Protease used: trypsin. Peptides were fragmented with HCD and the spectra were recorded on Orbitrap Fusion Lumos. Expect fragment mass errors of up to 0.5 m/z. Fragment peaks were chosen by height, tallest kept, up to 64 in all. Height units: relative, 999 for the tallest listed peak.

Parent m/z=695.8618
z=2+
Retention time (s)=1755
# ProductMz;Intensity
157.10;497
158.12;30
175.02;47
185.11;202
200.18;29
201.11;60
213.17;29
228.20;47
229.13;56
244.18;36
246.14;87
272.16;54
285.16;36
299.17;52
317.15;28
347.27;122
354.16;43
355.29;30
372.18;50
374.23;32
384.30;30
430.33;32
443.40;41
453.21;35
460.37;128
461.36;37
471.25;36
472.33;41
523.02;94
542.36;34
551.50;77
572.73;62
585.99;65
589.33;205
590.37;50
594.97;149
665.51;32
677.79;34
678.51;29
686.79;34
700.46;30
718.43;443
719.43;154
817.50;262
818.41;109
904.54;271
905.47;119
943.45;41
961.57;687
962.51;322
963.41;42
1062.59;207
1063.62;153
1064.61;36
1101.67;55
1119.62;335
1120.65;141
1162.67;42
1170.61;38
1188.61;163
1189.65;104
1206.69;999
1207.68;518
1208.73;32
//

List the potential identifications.
AISGTGSVEEITAR
Estimated confidence: 0.99
Alternative assignments: none in contention

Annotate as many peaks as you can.
246.14: y2, 347.27: y3, 460.37: y4, 589.33: y5, 718.43: y6, 817.50: y7, 904.54: y8, 961.57: y9, 1062.59: y10, 1119.62: y11, 1206.69: y12, 185.11: b2, 272.16: b3, 430.33: b5, 228.20: y2-H2O, 229.13: y2-NH3, 443.40: y4-NH3, 700.46: y6-H2O, 943.45: y9-H2O, 523.02: y10-H2O^2, 1101.67: y11-H2O, 1188.61: y12-H2O, 594.97: y12-H2O^2, 157.10: a2, 244.18: a3, 461.36: y4+i, 590.37: y5+i, 719.43: y6+i, 818.41: y7+i, 905.47: y8+i, 962.51: y9+i, 1063.62: y10+i, 1120.65: y11+i, 1207.68: y12+i

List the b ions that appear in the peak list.
b2, b3 and b5.

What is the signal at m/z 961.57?
That's y9 at m/z 961.57, in other words the last 9 residues (GSVEEITAR), charge 1+.

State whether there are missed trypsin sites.
None present.

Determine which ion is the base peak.
That peak, m/z 1206.69, is y12: the last 12 residues (SGTGSVEEITAR), charge 1+.